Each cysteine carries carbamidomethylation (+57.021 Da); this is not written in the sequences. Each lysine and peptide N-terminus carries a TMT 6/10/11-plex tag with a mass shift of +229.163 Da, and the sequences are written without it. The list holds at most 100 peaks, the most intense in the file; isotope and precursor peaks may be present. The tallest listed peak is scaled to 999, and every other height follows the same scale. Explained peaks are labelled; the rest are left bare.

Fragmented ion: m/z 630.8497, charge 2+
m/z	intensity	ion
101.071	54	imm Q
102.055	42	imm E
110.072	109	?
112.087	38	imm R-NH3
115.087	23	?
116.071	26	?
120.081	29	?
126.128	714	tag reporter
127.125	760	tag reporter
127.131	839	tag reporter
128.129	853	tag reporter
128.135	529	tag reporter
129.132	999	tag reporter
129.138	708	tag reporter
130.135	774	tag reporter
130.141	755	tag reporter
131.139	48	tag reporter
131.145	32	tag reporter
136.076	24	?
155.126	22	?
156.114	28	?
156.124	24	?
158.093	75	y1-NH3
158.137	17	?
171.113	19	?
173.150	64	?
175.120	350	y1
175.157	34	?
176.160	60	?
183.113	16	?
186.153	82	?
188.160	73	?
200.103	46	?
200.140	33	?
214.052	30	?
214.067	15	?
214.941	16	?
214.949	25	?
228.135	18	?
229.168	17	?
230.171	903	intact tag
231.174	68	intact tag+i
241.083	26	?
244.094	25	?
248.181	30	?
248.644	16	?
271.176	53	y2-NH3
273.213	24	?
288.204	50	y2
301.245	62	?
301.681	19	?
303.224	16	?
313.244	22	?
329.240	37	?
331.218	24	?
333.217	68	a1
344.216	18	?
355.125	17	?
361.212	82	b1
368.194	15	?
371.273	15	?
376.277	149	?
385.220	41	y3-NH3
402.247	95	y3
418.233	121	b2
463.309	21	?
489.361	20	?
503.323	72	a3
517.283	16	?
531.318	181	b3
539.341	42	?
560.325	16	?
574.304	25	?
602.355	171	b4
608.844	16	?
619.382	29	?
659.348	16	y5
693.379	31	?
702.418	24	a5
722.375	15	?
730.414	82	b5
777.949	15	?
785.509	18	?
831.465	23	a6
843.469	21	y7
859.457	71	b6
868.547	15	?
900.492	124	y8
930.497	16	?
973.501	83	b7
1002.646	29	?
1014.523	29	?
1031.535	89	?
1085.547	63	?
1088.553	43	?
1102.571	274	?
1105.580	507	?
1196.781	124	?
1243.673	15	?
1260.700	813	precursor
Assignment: MGIAQENLR
Confidence: 0.99
Elemental formula: C50[13C]4H94N15[15N]O16S
Theoretical neutral mass: 1259.6859 Da
Bonds covered: 8 of 8
From protein: Sterile alpha motif domain-containing protein 12 (SAMD12, Q8N8I0)
Precursor neutral mass: 1259.685 Da

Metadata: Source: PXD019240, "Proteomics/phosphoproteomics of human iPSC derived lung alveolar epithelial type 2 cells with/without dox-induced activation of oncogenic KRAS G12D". Origin (species): Homo sapiens. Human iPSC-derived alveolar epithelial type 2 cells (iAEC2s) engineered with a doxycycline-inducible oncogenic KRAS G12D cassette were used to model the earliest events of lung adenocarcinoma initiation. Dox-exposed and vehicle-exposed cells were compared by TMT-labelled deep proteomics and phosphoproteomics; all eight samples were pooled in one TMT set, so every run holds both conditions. Conditions of this sample: strain: iPSC line with NKX2-1 GFP and SFTPC tdTomato reporters; material: iPSC-derived alveolar epithelial type 2 cells; genotype: doxycycline-inducible KRAS G12D in AAVS1; extract: whole proteome; tmt mix: doxycycline vs vehicle. Digest: trypsin. Mass spectrometer used: Q Exactive HF-X. Note that fragments of known charge are reported as if singly charged.